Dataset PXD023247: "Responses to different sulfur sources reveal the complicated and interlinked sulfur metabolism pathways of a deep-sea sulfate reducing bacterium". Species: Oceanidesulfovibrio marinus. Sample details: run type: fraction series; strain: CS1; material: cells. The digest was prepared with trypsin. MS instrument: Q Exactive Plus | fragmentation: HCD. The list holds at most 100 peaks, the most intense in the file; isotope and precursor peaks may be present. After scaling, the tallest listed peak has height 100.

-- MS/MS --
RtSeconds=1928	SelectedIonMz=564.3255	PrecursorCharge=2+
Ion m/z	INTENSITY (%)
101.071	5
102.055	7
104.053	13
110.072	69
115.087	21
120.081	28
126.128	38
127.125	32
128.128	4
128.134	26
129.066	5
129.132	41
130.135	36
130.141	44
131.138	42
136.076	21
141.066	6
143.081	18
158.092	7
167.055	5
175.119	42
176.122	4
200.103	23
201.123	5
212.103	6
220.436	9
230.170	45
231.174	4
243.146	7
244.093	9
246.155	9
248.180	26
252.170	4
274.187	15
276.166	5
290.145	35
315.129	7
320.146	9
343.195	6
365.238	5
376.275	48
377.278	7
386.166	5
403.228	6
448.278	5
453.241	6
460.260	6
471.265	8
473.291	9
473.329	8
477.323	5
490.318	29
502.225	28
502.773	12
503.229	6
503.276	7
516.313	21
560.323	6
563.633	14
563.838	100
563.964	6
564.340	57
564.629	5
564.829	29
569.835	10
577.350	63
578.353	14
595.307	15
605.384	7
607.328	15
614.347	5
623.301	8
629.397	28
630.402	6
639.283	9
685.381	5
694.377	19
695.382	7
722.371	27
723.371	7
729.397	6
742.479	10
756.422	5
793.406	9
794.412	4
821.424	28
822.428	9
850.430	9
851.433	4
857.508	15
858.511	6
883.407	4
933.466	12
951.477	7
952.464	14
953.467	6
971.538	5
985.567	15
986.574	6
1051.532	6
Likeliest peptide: AAGADIIIEVR - very strong, 99%
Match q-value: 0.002
Source protein: Large ribosomal subunit protein bL9 (rplI, A0ABX6NK14)
Order not fixed by the main ion series: none
Identified fragments: {"102.055": "imm E", "115.087": "a(2)", "126.128": "reporter ion", "127.125": "reporter ion", "128.128": "reporter ion", "128.134": "reporter ion", "129.132": "reporter ion", "130.135": "reporter ion", "130.141": "reporter ion", "131.138": "reporter ion", "143.081": "b(2)", "158.092": "y(1)-NH3", "175.119": "y(1)", "176.122": "y(1)+i", "200.103": "b(3)", "244.093": "GAD internal", "274.187": "y(2)", "315.129": "AGAD internal", "386.166": "b(5)", "403.228": "y(3)", "516.313": "y(4)", "629.397": "y(5)", "630.402": "y(5)+i", "742.479": "y(6)", "857.508": "y(7)", "858.511": "y(7)+i", "985.567": "y(9)", "986.574": "y(9)+i"}